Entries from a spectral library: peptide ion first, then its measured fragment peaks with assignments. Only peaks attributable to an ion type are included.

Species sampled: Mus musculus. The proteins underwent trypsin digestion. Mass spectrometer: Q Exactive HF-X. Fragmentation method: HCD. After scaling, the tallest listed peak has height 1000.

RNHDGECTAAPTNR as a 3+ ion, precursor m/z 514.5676
BEGIN PEAKS
110.072: 508 [immonium H]
175.119: 729 [y1]
244.136: 276 [y4++]
262.123: 81 [b4++]
290.634: 103 [b5++]
355.154: 277 [b6++]
390.209: 96 [y3]
406.659: 209 [b7++]
448.178: 401 [b8-H2O++]
487.263: 1000 [y4]
558.299: 483 [y5]
629.338: 333 [y6]
709.300: 139 [b6]
730.383: 108 [y7]
913.353: 42 [b8]
END PEAKS
ID confidence: 99%

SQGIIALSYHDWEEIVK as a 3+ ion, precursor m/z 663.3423
BEGIN PEAKS
147.113: 380 [y1]
157.133: 160 [internal-IA-CO]
171.112: 153 [internal-GI]
185.129: 234 [internal-IA]
199.071: 245 [b2-NH3]
216.098: 1000 [b2]
246.181: 292 [y2]
256.093: 174 [b3-NH3]
273.119: 698 [b3]
284.197: 312 [internal-GII]
355.234: 274 [internal-GIIA]
358.208: 160 [a4]
359.265: 92 [y3]
386.202: 88 [b4]
488.309: 117 [y4]
528.263: 155 [y8++]
653.307: 155 [y10++]
709.849: 213 [y11++]
745.369: 353 [y12++]
745.870: 362 [y12++ isotope]
801.912: 352 [y13++]
803.430: 186 [y6]
886.962: 267 [y15++]
887.465: 318 [y15++ isotope]
918.457: 261 [y7]
1055.510: 282 [y8]
1218.579: 165 [y9]
1305.611: 321 [y10]
1418.685: 110 [y11]
1489.740: 95 [y12]
END PEAKS
ID confidence: 99%

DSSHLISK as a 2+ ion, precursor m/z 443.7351
BEGIN PEAKS
84.081: 555 [immonium K-NH3]
86.097: 411 [immonium L/I]
88.040: 55 [a1]
110.072: 295 [immonium H]
129.102: 1000 [y1-H2O]
130.087: 249 [y1-NH3]
147.113: 406 [y1]
234.145: 161 [y2]
342.706: 68 [y6++]
347.228: 59 [y3]
386.220: 77 [y7++]
427.157: 114 [b4]
512.248: 45 [a5]
540.238: 109 [b5]
597.371: 47 [y5]
684.402: 51 [y6]
END PEAKS
ID confidence: 99%

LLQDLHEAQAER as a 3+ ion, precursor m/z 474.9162
BEGIN PEAKS
110.072: 597 [immonium H]
175.119: 533 [y1]
199.180: 1000 [a2]
227.175: 172 [b2]
244.093: 177 [internal-QD]
357.176: 189 [internal-LQD]
375.198: 95 [y3]
420.701: 362 [y7++]
574.293: 412 [y5]
589.781: 378 [y10-H2O++]
590.276: 648 [y10-NH3++]
655.331: 217 [y11++]
702.394: 96 [b6-H2O]
703.337: 552 [y6]
840.395: 347 [y7]
953.474: 85 [y8]
1068.510: 116 [y9]
END PEAKS
ID confidence: 99%